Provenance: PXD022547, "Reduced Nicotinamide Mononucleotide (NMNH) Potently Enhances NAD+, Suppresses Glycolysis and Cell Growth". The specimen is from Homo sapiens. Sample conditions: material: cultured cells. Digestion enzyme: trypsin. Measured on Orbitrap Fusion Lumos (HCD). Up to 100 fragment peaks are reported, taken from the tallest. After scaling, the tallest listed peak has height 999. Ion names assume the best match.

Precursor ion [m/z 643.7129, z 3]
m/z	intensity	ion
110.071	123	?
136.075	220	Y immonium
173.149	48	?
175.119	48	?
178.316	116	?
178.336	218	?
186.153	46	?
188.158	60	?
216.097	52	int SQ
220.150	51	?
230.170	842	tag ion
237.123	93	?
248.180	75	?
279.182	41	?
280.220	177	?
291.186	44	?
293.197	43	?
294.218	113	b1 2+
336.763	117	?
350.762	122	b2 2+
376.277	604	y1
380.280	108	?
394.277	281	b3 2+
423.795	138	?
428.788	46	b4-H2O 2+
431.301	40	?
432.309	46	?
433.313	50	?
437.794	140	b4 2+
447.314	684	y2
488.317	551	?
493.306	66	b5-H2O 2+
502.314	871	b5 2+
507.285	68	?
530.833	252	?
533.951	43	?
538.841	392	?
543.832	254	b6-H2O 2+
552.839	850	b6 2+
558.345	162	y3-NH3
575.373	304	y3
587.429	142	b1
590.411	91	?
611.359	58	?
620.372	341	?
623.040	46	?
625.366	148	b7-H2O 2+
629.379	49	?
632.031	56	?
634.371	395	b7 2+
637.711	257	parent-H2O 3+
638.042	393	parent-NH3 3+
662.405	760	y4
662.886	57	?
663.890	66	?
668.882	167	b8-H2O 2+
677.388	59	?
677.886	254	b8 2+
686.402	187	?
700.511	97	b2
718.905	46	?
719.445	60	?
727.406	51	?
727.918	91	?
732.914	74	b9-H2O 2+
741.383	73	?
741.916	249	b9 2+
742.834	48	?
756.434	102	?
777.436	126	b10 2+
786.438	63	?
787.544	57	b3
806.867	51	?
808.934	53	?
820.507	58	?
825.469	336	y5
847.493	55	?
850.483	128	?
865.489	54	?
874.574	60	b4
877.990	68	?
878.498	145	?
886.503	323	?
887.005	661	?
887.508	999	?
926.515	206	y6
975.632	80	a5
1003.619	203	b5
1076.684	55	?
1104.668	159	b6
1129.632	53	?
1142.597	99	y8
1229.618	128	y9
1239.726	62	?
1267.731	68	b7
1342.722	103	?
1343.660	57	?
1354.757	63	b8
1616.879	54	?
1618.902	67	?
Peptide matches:
#1 (+229.16)-K(+229.16)LSSETYSQAK(+229.16) 99%
Elemental formula: C77[13C]12H148N17[15N]3O26
Monoisotopic mass: 1928.1187 Da
Error: -1.0 ppm
Bonds covered: 10 of 10
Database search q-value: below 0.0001
Order not shown by the fragments: none